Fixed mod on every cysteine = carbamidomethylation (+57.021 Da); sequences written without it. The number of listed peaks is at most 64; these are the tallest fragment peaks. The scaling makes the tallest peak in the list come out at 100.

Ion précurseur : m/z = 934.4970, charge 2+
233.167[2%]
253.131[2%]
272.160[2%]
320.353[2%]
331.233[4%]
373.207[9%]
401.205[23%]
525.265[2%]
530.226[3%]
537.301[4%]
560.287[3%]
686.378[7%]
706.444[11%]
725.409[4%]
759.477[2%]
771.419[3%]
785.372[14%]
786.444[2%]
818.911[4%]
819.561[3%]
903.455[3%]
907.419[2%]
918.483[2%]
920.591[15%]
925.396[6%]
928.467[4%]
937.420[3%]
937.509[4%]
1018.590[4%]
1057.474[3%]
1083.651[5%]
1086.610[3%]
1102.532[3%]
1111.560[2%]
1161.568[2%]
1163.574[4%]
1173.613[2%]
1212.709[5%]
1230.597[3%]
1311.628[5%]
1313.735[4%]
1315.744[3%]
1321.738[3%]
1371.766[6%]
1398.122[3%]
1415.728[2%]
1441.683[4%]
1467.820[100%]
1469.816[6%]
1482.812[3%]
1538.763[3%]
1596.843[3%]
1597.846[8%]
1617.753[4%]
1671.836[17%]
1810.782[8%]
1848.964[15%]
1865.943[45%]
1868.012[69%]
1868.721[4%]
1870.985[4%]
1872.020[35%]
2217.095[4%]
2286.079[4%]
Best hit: TGLEPGTEYTIYVIALK
Reliability: strong, 90%
Elemental formula: C87H138N18O27 | Calculated mass: 1866.9979 Da | Intensity explained: 49% | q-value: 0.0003 | Protein match: Fibronectin (FN1, P02751) | Protein positions: 2052-2068 | Specificity: one end was not made by the enzyme | Residues whose order the peaks leave open: T1-L3, P5-G6, T10-I11, Y12-I14, A15-K17
Annotation: 272.160 (b3); 331.233 (y3); 373.207 (a4); 401.205 (b4); 706.444 (y6); 725.409 (y13-H2O²⁺); 785.372 (b8); 920.591 (y8); 1083.651 (y9); 1212.709 (y10); 1313.735 (y11); 1467.820 (y13); 1596.843 (y14); 1868.012 (precursor)

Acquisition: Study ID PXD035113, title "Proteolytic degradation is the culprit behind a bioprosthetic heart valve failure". Sample from Homo sapiens. Digestion protease: trypsin. Recorded on maXis.